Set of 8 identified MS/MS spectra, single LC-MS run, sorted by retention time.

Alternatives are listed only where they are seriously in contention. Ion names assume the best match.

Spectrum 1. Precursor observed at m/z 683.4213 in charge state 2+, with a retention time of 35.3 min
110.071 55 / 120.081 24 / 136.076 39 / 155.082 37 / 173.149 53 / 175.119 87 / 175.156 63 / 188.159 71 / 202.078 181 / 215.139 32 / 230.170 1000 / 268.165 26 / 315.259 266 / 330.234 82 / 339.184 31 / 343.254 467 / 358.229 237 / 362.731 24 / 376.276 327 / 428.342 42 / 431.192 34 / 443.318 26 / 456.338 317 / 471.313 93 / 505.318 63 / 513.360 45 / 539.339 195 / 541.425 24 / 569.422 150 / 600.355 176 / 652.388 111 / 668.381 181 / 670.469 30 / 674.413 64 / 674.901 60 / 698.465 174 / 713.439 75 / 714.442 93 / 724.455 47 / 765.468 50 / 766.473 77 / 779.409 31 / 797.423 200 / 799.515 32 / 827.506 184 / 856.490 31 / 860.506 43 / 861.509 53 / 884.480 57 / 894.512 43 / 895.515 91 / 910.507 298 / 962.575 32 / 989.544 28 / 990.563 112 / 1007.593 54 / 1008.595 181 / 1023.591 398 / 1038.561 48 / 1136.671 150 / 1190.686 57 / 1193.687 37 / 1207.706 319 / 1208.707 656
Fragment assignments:
230.170	whole tag
343.254	b1
1023.591	y6
376.276	y1
456.338	b2
910.507	y5
315.259	a1
797.423	y4
539.339	y2
827.506	b5
668.381	y3
698.465	b4
569.422	b3
990.563	b6
674.413	precursor-H2O++
428.342	a2
136.076	imm. Y
962.575	a6
799.515	a5
779.409	y4-H2O
670.469	a4
541.425	a3
Proposed sequence: (+229.16)-IILEEYK(+229.16) [confident, 99%]
PTMs: a TMT 6/10/11-plex tag on the N-terminus and a TMT 6/10/11-plex tag on K7; Cleavages seen: 6 of 6; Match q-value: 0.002; Observed mass: 1364.828 Da

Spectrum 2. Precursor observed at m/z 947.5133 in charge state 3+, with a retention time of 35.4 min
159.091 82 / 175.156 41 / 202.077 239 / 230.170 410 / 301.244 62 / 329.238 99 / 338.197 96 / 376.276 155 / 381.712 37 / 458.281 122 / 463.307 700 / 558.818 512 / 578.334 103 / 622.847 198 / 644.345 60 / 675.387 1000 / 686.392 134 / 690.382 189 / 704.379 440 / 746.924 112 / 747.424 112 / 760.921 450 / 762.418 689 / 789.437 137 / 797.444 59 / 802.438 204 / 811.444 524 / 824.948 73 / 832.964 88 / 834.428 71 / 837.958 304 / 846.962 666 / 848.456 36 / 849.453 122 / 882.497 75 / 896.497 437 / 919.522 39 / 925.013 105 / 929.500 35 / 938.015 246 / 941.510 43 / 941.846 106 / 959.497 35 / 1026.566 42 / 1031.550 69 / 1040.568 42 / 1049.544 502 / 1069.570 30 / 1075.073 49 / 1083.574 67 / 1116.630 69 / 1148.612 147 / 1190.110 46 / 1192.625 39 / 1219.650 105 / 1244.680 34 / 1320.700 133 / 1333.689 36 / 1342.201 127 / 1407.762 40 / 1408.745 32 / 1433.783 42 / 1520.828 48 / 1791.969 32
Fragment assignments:
675.387	y4
463.307	y2
762.418	y5
846.962	b11++
811.444	b10++
558.818	b6++
1049.544	y7
760.921	b9++
704.379	b8++
896.497	b12++
230.170	whole tag
837.958	b11-H2O++
938.015	b13-H2O++
802.438	b10-H2O++
622.847	b7++
376.276	y1
1148.612	y8
1320.700	y10
458.281	b2
941.846	precursor-NH3+++
1219.650	y9
578.334	y3
329.238	b1
338.197	y4++
159.091	imm. W
1116.630	b6
1083.574	b15++
301.244	a1
644.345	b4
1075.073	b15-NH3++
1520.828	b9
941.510	precursor-H2O+++
1433.783	y11
1407.762	b8
381.712	y5++
1244.680	b7
Proposed sequence: (+229.16)-VEGEK(+229.16)DQYLTAVTWSPDSK(+229.16) [confident, 99%]
PTMs: a TMT 6/10/11-plex tag on the N-terminus, a TMT 6/10/11-plex tag on K5 and a TMT 6/10/11-plex tag on K19; Cleavages seen: 15 of 18; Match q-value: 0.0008; Observed mass: 2839.518 Da

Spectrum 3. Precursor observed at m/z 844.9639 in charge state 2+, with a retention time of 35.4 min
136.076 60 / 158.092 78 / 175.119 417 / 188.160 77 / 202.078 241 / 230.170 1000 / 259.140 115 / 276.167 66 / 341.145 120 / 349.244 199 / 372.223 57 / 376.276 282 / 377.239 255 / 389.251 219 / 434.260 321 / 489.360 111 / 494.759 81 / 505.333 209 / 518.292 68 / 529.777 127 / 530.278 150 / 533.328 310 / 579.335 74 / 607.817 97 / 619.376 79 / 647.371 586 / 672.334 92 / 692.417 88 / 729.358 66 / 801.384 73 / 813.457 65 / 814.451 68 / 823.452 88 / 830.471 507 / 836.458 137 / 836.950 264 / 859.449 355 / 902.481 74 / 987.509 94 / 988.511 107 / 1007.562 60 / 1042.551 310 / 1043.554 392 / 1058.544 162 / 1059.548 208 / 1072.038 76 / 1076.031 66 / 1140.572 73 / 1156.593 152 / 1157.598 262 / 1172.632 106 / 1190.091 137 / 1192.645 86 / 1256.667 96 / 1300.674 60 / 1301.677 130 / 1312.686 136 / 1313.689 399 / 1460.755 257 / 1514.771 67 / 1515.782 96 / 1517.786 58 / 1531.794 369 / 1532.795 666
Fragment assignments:
230.170	whole tag
647.371	b4
830.471	y7
175.119	y1
1043.554	y9 isotope
859.449	b6
434.260	b2
533.328	b3
1042.551	y9
377.239	b1
389.251	y3
505.333	a3
1059.548	b8 isotope
349.244	a1
1058.544	b8
1156.593	y10
1312.686	y12
341.145	internal-PDQ
259.140	y2-NH3
988.511	b7 isotope
987.509	b7
619.376	a4
158.092	y1-NH3
518.292	y4
276.167	y2
1300.674	b10
372.223	y3-NH3
Proposed sequence: (+229.16)-FGVNPDQAIELTR [confident, 99%]
PTMs: a TMT 6/10/11-plex tag on the N-terminus; Cleavages seen: 11 of 12; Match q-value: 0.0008; Source protein: Pyridoxal phosphate homeostasis protein (EU348_08170, A0A411DLC6); Residues: 137-149; Observed mass: 1687.913 Da

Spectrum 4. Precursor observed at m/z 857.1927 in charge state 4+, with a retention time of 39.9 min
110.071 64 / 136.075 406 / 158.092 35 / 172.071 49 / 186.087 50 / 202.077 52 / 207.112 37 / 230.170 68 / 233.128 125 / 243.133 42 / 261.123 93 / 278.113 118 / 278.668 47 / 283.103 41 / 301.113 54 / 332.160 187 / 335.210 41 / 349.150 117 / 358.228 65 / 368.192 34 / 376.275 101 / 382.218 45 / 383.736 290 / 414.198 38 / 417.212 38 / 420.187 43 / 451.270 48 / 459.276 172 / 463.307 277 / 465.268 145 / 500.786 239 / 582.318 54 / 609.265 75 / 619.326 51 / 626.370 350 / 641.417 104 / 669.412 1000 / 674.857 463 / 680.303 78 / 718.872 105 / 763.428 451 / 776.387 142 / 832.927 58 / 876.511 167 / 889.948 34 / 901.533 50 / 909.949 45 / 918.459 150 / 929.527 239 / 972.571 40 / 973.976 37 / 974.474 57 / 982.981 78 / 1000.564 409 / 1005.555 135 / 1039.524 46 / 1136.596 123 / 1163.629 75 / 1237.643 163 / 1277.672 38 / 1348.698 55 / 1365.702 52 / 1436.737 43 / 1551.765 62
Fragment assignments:
669.412	b4
763.428	y4
1000.564	b7
136.075	imm. Y
626.370	y3
463.307	y2
929.527	b6
332.160	internal-PYA
459.276	b2
876.511	y5
1237.643	y8
918.459	y14++
776.387	y11++
1005.555	y6
233.128	internal-PY-CO
1136.596	y7
278.113	internal-YN
349.150	internal-AYN
718.872	y10++
641.417	a4
376.275	y1
261.123	internal-PY
982.981	y15++
680.303	internal-PYAYNA
609.265	internal-PYAYN
1163.629	b8
230.170	whole tag
358.228	b1
110.071	imm. H
1551.765	y11
832.927	y12++
974.474	y15-NH3++
1348.698	b10
301.113	internal-EGN
1365.702	y9
619.326	y8++
186.087	internal-NA
901.533	a6
172.071	internal-GN
1039.524	y16++
382.218	y4++
909.949	y14-NH3++
420.187	internal-AYNA
1436.737	y10
243.133	internal-LE
283.103	internal-EGN-H2O
972.571	a7
1277.672	b9
414.198	internal-LEGN
973.976	y15-H2O++
158.092	internal-NA-CO
889.948	y13++
Proposed sequence: (+229.16)-QTPLPYAYNALEGNIDAQTMEIHYSK(+229.16) [confident, 99%]
PTMs: a TMT 6/10/11-plex tag on the N-terminus and a TMT 6/10/11-plex tag on K26; Cleavages seen: 23 of 25; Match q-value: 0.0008; Observed mass: 3424.742 Da

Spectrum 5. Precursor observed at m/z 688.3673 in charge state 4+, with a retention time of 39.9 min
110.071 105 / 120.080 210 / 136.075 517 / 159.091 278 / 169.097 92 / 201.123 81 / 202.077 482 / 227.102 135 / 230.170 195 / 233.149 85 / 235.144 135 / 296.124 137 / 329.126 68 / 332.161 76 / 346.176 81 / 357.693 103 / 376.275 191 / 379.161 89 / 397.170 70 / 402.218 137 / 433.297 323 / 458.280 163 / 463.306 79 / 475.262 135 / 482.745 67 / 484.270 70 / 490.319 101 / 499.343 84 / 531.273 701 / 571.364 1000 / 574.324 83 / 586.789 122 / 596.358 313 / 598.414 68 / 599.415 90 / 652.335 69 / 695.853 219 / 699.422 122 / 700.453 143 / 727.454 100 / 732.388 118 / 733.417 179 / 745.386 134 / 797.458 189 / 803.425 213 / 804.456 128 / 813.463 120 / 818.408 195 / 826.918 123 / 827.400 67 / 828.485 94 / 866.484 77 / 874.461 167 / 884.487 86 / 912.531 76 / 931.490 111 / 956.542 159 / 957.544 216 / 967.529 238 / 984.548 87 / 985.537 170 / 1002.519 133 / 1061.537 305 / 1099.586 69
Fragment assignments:
571.364	b3
531.273	y7++
136.075	imm. Y
433.297	y2
596.358	y3
1061.537	y7
967.529	b7-H2O
695.853	y10++
957.544	a7
818.408	y12-NH3++
230.170	whole tag
376.275	y1
797.458	b5
733.417	y4
985.537	b7
874.461	y13-H2O++
458.280	b2
227.102	internal-PE
745.386	y11++
804.456	y5
826.918	y12++
586.789	y8-H2O++
110.071	imm. H
884.487	b6
201.123	internal-SL
866.484	b6-H2O
652.335	y9++
329.126	internal-PC(+57.02)A
482.745	y6++
Proposed sequence: (+229.16)-DLIPESTIYVSLEPC(+57.02)AHYGK(+229.16) [confident, 99%]
PTMs: a TMT 6/10/11-plex tag on the N-terminus, carbamidomethylation on C15 and a TMT 6/10/11-plex tag on K20; Cleavages seen: 16 of 19; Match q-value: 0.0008; Source protein: Riboflavin biosynthesis protein RibD (ribD, A0A411DPK2); Residues: 64-83; Observed mass: 2749.440 Da

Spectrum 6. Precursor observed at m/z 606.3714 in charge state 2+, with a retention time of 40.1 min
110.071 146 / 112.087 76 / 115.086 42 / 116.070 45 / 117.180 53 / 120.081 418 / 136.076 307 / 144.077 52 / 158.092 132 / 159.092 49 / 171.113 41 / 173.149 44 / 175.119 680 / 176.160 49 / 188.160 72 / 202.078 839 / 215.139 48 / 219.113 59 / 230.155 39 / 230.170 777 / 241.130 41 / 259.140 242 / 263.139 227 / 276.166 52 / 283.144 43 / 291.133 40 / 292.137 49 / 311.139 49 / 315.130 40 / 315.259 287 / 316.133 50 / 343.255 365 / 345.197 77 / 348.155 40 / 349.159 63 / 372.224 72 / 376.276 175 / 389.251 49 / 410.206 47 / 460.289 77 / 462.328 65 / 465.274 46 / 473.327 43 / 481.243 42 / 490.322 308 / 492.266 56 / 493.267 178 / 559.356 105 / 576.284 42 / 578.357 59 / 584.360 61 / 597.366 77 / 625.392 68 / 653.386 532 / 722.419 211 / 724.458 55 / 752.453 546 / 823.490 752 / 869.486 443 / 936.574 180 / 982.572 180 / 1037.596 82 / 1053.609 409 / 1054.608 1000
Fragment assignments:
230.170	whole tag
823.490	b5
175.119	y1
752.453	b4
653.386	b3
869.486	y7
120.081	imm. F
343.255	b1
490.322	b2
136.076	imm. Y
315.259	a1
259.140	y2-NH3
263.139	internal-YV
722.419	y6
936.574	b6
158.092	y1-NH3
559.356	y5
460.289	y4
597.366	precursor-H2O++
112.087	imm. R-NH3
372.224	y3-NH3
625.392	a3
462.328	a2
724.458	a4
276.166	y2
311.139	internal-FY
389.251	y3
215.139	internal-LT
410.206	internal-FYV
283.144	internal-FY-CO
481.243	internal-FYVA
171.113	internal-VA
Proposed sequence: (+229.16)-LFYVALTR [confident, 99%]
PTMs: a TMT 6/10/11-plex tag on the N-terminus; Cleavages seen: 7 of 7; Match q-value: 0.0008; Observed mass: 1210.728 Da

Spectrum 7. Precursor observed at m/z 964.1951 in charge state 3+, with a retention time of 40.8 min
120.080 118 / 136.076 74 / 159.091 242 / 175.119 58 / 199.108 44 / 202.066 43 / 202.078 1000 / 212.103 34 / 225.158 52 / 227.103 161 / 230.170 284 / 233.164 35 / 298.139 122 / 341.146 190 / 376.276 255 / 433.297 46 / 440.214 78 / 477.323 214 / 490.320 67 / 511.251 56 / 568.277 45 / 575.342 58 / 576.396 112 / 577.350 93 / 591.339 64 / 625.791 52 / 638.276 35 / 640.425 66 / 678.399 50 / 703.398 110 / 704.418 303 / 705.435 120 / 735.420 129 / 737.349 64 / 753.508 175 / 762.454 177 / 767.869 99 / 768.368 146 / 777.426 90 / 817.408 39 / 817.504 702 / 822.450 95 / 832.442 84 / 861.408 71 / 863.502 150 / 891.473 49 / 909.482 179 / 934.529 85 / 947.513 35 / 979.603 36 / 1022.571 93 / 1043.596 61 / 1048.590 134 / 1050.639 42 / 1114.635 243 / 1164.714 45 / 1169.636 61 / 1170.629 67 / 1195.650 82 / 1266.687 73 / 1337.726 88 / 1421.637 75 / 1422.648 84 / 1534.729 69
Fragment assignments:
817.504	b5
704.418	b4
230.170	whole tag
376.276	y1
1114.635	b8
477.323	y2
341.146	internal-PEN
762.454	y5
753.508	b5-CH4SO
863.502	y6
1048.590	y8
298.139	internal-PEA
705.435	y4
120.080	imm. F
576.396	y3
1337.726	y11
934.529	y7
1195.650	y9
440.214	internal-PENV
1266.687	y10
640.425	b4-CH4SO
591.339	b3
1043.596	b7
511.251	internal-PENVA
1050.639	b8-CH4SO
979.603	b7-CH4SO
638.276	internal-PEAPEN
Proposed sequence: (+229.16)-M(+15.99)ITIIPEAPENVAAFNATGEVTK(+229.16) [confident, 99%]
PTMs: a TMT 6/10/11-plex tag on the N-terminus, oxidation on M1 and a TMT 6/10/11-plex tag on K23; Cleavages seen: 16 of 22; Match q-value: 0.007; Observed mass: 2889.563 Da

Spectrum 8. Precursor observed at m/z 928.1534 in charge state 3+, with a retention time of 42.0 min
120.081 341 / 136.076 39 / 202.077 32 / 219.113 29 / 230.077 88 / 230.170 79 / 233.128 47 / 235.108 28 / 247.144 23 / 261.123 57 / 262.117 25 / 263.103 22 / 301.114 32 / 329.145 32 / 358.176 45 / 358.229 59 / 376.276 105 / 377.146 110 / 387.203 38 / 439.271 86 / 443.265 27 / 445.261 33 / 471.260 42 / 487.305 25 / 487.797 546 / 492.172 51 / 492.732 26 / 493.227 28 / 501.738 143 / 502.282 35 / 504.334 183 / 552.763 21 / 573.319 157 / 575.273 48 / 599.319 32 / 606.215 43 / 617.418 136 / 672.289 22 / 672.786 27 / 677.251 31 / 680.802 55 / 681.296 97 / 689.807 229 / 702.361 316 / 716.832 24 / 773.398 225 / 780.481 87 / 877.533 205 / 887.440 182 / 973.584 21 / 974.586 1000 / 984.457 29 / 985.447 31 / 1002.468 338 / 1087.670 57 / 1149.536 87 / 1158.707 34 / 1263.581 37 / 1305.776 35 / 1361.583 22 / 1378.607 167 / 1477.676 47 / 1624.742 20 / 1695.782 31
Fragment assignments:
974.586	y6
487.797	y6++
120.081	imm. F
1002.468	b8
702.361	b5
773.398	b6
877.533	y5
504.334	y2
887.440	b7
1378.607	b11
573.319	b4
617.418	y3
377.146	internal-NDF
376.276	y1
230.077	internal-ND
780.481	y4
1149.536	b9
439.271	y5++
230.170	whole tag
358.229	b1
1087.670	y7
261.123	internal-PY
492.172	internal-DFND
1477.676	b12
233.128	internal-PY-CO
358.176	internal-PPY
471.260	internal-LPPY
136.076	imm. Y
1263.581	b10
502.282	b3
1305.776	y9
1158.707	y8
445.261	b2
599.319	internal-PPYIQ
329.145	internal-NDV
301.114	internal-AND
985.447	b8-NH3
1695.782	b14
219.113	internal-FA
984.457	b8-H2O
235.108	internal-DF-CO
262.117	internal-FN
487.305	y2-NH3
247.144	internal-VF
1361.583	b11-NH3
263.103	internal-DF
1624.742	b13
Proposed sequence: (+229.16)-QSGAEANDFNDVFALPPYIQK(+229.16) [confident, 99%]
PTMs: a TMT 6/10/11-plex tag on the N-terminus and a TMT 6/10/11-plex tag on K21; Cleavages seen: 20 of 20; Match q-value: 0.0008; Source protein: 3-hydroxyacyl-CoA dehydrogenase/enoyl-CoA hydratase family protein (EU348_21955, A0A411DTQ5); Residues: 271-291; Observed mass: 2781.438 Da

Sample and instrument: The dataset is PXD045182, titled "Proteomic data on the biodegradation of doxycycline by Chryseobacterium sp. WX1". Taxon: Chryseobacterium sp. P567. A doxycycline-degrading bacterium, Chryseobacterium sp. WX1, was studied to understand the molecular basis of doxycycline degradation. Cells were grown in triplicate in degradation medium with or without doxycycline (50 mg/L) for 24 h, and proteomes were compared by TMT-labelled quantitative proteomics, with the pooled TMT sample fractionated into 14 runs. Sample details: strain: WX1; material: cells; time: 24 h; medium: doxycycline degradation medium. Protease: trypsin. MS/MS on Orbitrap Exploris 480, fragmentation by HCD.